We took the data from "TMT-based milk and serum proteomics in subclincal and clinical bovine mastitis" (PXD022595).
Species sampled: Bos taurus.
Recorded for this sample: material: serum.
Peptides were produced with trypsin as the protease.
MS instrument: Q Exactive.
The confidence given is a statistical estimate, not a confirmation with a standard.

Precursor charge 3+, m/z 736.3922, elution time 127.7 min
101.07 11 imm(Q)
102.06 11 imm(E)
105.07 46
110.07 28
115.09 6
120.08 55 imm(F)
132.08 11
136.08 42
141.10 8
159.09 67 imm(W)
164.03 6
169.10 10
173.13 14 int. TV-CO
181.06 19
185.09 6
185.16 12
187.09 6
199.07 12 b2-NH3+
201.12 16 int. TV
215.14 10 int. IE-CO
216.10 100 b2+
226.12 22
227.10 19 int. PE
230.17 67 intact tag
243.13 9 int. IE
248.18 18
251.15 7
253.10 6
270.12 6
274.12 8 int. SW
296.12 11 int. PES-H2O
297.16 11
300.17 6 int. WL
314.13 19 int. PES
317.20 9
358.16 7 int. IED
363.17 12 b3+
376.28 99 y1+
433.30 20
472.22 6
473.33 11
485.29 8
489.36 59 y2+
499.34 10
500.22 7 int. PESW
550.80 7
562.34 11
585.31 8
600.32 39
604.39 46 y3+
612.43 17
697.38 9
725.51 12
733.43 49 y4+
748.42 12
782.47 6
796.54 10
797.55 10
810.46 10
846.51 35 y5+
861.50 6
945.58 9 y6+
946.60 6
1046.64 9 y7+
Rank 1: SQFPESWLWTVIEDLK(tmt)
How sure: very high
Mods: a TMT 6/10/11-plex tag on K16 | Formula: C102[13C]4H156N21[15N]O29 | Calculated mass: 2206.1513 Da | Precursor mass error: +1.6 ppm | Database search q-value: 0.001